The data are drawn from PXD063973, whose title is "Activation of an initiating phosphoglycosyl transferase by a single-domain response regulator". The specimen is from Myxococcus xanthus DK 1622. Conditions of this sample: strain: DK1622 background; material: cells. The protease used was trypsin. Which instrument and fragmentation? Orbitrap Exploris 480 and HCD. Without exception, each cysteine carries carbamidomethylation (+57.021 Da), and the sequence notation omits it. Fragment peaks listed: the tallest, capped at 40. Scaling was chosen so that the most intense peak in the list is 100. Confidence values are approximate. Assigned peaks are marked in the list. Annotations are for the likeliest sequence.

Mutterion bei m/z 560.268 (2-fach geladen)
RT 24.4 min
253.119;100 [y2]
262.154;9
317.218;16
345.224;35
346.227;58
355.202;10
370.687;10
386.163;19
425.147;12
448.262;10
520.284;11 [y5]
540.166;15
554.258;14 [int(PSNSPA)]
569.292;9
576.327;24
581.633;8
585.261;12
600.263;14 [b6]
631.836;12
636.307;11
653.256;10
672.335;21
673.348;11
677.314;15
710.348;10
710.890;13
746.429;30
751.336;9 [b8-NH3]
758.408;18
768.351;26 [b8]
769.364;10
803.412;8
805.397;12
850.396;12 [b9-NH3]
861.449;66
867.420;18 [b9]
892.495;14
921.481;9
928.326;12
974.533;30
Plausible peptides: {"VDPSNSPAVSF": "possible, 60%"}
Precursor neutral mass: 1118.521 Da